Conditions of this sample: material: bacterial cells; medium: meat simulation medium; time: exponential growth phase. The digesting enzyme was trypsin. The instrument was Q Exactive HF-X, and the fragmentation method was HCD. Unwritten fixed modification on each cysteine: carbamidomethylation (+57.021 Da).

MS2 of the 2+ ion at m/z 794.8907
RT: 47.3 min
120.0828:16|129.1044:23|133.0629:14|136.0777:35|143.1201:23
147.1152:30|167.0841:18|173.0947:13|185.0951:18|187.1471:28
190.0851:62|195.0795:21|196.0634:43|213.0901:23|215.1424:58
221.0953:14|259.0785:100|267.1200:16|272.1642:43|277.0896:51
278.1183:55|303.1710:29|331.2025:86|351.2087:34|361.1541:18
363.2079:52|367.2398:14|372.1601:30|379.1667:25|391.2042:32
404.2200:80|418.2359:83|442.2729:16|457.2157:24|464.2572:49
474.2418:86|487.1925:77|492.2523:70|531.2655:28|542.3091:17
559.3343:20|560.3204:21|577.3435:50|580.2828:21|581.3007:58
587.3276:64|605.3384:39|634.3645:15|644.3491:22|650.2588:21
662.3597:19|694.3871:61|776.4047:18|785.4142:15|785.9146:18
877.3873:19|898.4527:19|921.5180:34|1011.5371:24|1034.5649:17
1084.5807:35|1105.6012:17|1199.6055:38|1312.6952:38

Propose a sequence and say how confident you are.
#1 EM[Oxidation]LDYQVIYSPSK (0.99)

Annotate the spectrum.
129.1044 [y1-H2O+] | 136.0777 [Imm-Y] | 147.1152 [y1+] | 213.0901 [b2-CH4SO+] | 259.0785 [b2-H2O+] | 277.0896 [b2+] | 331.2025 [y3+] | 372.1601 [b3-H2O+] | 391.2042 [internal YQV] | 418.2359 [y4+] | 487.1925 [b4-H2O+] | 581.3007 [y5+] | 650.2588 [b5-H2O+] | 694.3871 [y6+] | 877.3873 [b7-H2O+] | 921.5180 [y8+] | 1084.5807 [y9+] | 1199.6055 [y10+] | 1312.6952 [y11+]

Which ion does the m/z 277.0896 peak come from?
The m/z 277.0896 peak is b2+, meaning the first 2 residues (EM), charge 1+.

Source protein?
Glycosyl transferase family 1 domain-containing protein (CNY62_04685, A0A1D2LXV5, Brochothrix thermosphacta), residues 614 to 626.

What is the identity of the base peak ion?
For m/z 259.0785, the assignment is b2-H2O+: the first 2 residues (EM), charge 1+ after loss of water.